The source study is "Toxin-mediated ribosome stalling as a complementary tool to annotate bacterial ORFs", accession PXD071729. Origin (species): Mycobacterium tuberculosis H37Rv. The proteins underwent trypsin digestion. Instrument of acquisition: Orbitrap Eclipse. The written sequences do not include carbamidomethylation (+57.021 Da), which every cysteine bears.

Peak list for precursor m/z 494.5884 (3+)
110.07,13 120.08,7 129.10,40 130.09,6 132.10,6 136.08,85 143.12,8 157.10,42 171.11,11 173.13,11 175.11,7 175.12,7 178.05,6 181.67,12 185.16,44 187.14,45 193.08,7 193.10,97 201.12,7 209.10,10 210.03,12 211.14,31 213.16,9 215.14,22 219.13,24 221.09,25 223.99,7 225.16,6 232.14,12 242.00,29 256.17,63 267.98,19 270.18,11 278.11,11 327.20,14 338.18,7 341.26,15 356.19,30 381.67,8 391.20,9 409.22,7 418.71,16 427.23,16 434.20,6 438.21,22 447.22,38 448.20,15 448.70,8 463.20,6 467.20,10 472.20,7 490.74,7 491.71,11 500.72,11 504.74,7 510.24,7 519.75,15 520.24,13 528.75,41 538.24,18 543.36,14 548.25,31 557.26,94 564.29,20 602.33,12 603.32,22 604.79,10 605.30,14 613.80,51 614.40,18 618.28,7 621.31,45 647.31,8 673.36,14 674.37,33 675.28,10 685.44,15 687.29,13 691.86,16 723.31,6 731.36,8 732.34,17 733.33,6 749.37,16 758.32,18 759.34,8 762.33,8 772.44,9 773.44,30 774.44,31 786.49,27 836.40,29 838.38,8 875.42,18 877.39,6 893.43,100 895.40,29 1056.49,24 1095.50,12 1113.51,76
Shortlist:
1. VGVIGYGSQGHAHSL, 0.99
Calculated monoisotopic mass: 1480.7423 Da
Matched intensity: 61%
Cleavages seen: 13 of 14
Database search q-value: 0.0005
From protein: Ketol-acid reductoisomerase (NADP(+)) (ilvC, P9WKJ7)
Location: 21-35
Measured neutral mass: 1480.743 Da
Order taken from the database: V1-G2
Annotated peaks: y9 at 893.43 | int. GY-CO at 193.10 | y11++ at 557.26 | immonium Y at 136.08 | y11 at 1113.51 | b3 at 256.17 | y12++ at 613.80 | y6 at 621.31 | int. VI-CO at 185.16 | b2 at 157.10 | y10++ at 528.75 | a2 at 129.10 | y9++ at 447.22 | y11-H2O++ at 548.25 | y3 at 356.19 | y8 at 836.40 | int. GY at 221.09 | y2 at 219.13 | y10 at 1056.49 | y9-H2O++ at 438.21 | y5 at 564.29 | y9-H2O at 875.42 | y7-NH3 at 732.34 | y7 at 749.37 | y4 at 427.23 | y8++ at 418.71 | int. GVIG at 327.20 | immonium H at 110.07 | y11-H2O at 1095.50 | int. IG at 171.11 | int. GYG at 278.11 | int. GVI at 270.18 | int. HA at 209.10 | y12-H2O++ at 604.79 | int. IGYG at 391.20 | int. VI at 213.16 | int. IG-CO at 143.12 | y7-H2O at 731.36 | y2-H2O at 201.12 | y3-H2O at 338.18 | y4-H2O at 409.22 | y1 at 132.10